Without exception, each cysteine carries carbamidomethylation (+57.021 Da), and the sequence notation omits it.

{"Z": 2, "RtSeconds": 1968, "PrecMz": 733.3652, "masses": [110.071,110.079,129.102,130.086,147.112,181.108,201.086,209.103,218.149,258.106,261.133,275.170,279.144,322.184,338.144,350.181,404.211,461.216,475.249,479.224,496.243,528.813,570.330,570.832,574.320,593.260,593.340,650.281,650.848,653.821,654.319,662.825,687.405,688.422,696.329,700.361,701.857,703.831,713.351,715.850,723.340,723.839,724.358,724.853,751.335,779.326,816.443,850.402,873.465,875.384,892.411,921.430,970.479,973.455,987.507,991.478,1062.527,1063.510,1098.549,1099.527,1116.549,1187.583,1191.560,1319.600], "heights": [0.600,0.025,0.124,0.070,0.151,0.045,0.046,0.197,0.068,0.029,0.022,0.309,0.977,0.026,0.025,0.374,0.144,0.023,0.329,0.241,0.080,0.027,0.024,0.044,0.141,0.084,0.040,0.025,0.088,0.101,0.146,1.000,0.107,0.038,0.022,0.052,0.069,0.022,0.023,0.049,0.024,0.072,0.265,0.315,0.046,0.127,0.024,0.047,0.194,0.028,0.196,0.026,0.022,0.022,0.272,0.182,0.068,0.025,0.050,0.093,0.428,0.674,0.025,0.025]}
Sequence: [Acetyl]-VHAENGELVAEGAK 0.99
Mods: acetylation on the N-terminus
Elemental formula: C62H100N18O23
Monoisotopic mass: 1464.7209 Da
Share of listed intensity explained: 91%
Bonds covered: 13 of 13
Organism: Homo sapiens
Stretches of unproven order: none
Fragment annotation: {"110.071": "imm H", "129.102": "y1-H2O", "130.086": "y1-NH3", "147.112": "y1", "181.108": "int HA-CO", "201.086": "int AE", "209.103": "int HA", "218.149": "y2", "258.106": "int AEG", "261.133": "b2-H2O", "275.170": "y3", "279.144": "b2", "322.184": "a3", "338.144": "int HAE", "350.181": "b3", "404.211": "y4", "461.216": "b4-H2O", "475.249": "y5", "479.224": "b4", "496.243": "b9 2+", "574.320": "y6", "593.260": "b5", "650.281": "b6", "653.821": "y13-H2O 2+", "654.319": "y13-NH3 2+", "662.825": "y13 2+", "687.405": "y7", "724.358": "p-H2O 2+", "724.853": "p-NH3 2+", "751.335": "a7", "779.326": "b7", "816.443": "y8", "873.465": "y9", "875.384": "b8-NH3", "892.411": "b8", "970.479": "y10-NH3", "987.507": "y10", "991.478": "b9", "1062.527": "b10", "1099.527": "y11-NH3", "1116.549": "y11", "1187.583": "y12", "1191.560": "b11"}

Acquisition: Derived from Homo sapiens. The sample was digested using trypsin. The fragments were produced by HCD.